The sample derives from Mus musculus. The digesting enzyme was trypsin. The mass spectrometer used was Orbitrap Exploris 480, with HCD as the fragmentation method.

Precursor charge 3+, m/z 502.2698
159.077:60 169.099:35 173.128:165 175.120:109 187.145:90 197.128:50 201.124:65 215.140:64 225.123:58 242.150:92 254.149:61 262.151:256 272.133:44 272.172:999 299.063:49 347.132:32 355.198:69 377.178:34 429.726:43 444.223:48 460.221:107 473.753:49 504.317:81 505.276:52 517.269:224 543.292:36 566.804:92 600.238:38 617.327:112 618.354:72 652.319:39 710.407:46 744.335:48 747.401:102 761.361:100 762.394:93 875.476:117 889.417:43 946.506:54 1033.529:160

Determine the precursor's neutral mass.
1503.788 Da [(m/z − 1.00728) × 3].

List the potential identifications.
GTITVSAQELKDSR
Certainty: 0.99

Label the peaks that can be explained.
b2+ = 159.077; y1+ = 175.120; b3-H2O+ = 254.149; y2+ = 262.151; b4-H2O+ = 355.198; y3+ = 377.178; y8++ = 473.753; y4+ = 505.276; y9++ = 517.269; y10++ = 566.804; y11++ = 617.327; y5+ = 618.354; y6+ = 747.401; y8+ = 946.506; y9+ = 1033.529

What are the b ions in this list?
b2.

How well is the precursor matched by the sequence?
The computed m/z is 502.2704; the error is therefore -1.1 ppm.